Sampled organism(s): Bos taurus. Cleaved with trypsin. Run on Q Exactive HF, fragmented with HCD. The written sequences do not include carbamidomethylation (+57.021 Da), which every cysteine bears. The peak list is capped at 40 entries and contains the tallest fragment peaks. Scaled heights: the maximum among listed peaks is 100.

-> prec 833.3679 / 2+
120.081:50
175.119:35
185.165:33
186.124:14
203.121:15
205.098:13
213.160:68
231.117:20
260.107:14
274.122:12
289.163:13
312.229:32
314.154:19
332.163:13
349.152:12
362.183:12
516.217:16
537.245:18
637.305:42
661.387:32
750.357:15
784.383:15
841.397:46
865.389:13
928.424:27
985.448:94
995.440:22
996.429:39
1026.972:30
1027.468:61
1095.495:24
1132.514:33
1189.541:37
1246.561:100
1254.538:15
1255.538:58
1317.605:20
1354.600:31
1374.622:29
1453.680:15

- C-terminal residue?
  Arginine (R).

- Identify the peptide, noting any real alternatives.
  SGFGAGGFGSGFGGSFGGR
Confidence: 99%

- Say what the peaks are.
  175.119 [y1 +R]; 289.163 [y3 +GG]; 637.305 [y7]; 784.383 [y8 +F]; 841.397 [y9 +G]; 928.424 [y10 +S]; 985.448 [y11 +G]; 1132.514 [y12 +F]; 1189.541 [y13 +G]; 1246.561 [y14 +G]; 1317.605 [y15 +A]; 1374.622 [y16 +G]; 349.152 [b4]; 274.122 [b3-H2O]; 516.217 [b7-H2O]; 205.098 [GF internal]; 120.081 [F immonium]